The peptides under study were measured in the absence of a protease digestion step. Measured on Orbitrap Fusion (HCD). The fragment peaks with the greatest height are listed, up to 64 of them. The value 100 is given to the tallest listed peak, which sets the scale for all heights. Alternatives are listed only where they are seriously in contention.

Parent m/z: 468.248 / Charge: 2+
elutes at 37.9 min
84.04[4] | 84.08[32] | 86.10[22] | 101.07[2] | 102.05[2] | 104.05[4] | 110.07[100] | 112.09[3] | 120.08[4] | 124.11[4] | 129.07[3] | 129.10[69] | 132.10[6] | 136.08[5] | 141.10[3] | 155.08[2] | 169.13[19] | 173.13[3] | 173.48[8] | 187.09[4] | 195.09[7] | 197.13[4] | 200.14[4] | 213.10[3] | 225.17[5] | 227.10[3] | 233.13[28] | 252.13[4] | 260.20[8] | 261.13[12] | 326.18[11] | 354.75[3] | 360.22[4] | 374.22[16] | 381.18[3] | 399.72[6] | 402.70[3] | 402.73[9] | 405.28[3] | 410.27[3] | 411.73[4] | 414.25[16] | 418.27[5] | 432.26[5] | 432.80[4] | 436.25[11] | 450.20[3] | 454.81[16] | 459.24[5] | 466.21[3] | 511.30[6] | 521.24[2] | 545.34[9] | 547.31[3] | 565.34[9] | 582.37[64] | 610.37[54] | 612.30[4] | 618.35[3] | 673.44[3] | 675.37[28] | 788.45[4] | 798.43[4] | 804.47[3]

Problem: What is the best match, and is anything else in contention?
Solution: M[Oxidation]LGAESAKL [99%]

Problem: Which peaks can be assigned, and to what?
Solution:
* 84.04 = immonium E-H2O
* 84.08 = immonium K-NH3
* 86.10 = immonium L/I
* 102.05 = immonium E
* 104.05 = immonium M
* 132.10 = y(1)
* 197.13 = b(2)-CH4SO
* 233.13 = a(2)
* 260.20 = y(2)
* 261.13 = b(2)
* 402.70 = b(8)++
* 418.27 = y(4)
* 436.25 = parent-CH4SO++
* 459.24 = parent-H2O++
* 547.31 = y(5)
* 612.30 = b(7)-CH4SO
* 618.35 = y(6)
* 675.37 = y(7)
* 788.45 = y(8)
Further peaks fit a co-eluting peptide: RLSGPVHGL (2+), giving y(3) 326.18, b(4) 414.25, b(5) 511.30, b(6) 610.37